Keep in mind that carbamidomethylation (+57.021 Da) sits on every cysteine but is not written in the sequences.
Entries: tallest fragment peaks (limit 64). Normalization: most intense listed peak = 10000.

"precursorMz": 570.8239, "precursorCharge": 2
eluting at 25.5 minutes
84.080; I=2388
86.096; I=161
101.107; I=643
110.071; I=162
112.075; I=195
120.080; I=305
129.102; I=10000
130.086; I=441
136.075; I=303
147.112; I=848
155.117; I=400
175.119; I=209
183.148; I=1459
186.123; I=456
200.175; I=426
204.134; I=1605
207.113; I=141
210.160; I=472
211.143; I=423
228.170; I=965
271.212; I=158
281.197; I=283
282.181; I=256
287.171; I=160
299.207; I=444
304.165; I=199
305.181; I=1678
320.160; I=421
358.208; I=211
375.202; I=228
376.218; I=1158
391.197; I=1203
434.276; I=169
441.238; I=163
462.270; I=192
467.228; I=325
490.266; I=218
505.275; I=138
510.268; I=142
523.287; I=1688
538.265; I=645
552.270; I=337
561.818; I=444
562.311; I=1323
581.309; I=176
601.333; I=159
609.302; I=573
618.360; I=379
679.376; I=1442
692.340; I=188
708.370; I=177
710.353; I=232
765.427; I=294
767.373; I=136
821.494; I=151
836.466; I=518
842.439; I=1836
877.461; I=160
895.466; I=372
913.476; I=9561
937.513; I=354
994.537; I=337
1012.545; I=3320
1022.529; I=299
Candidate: KVAYK(+27.99)FATGK (0.90)
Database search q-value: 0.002
Precursor neutral mass: 1139.633 Da
Matched peaks: 129.102: y1-18, 913.476: y8, 1012.545: y9, 84.080: K-17 immonium, 842.439: y7, 523.287: y5, 305.181: y3, 204.134: y2, 679.376: y6, 562.311: p-17^2+, 391.197: internal AYK(+27.99), 376.218: y4, 228.170: b2, 147.112: y1, 538.265: internal AYK(+27.99)F, 101.107: a1, 836.466: b7, 210.160: b2-18, 186.123: y2-18, 561.818: p-18^2+, 299.207: b3, 130.086: y1-17, 200.175: a2, 211.143: b2-17, 320.160: internal YK(+27.99), 618.360: b5, 895.466: y8-18, 937.513: b8, 994.537: b9, 467.228: internal YK(+27.99)F, 120.080: F immonium, 136.075: Y immonium, 765.427: b6, 281.197: b3-18, 282.181: b3-17, 375.202: internal K(+27.99)FA, 490.266: internal VAYK(+27.99), 358.208: y4-18, 304.165: internal K(+27.99)F, 462.270: b4, 434.276: a4, 287.171: y3-18, 601.333: b5-17, 271.212: a3, 505.275: y5-18

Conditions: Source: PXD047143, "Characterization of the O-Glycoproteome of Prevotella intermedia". The sample was prepared from Prevotella intermedia ATCC 25611 = DSM 20706. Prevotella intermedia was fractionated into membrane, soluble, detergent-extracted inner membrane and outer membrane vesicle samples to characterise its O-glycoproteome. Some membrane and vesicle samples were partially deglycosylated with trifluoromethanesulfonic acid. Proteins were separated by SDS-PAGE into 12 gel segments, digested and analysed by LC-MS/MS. The sample: strain: ATCC 25611. The proteins underwent trypsin digestion. Instrument: Orbitrap Fusion Lumos.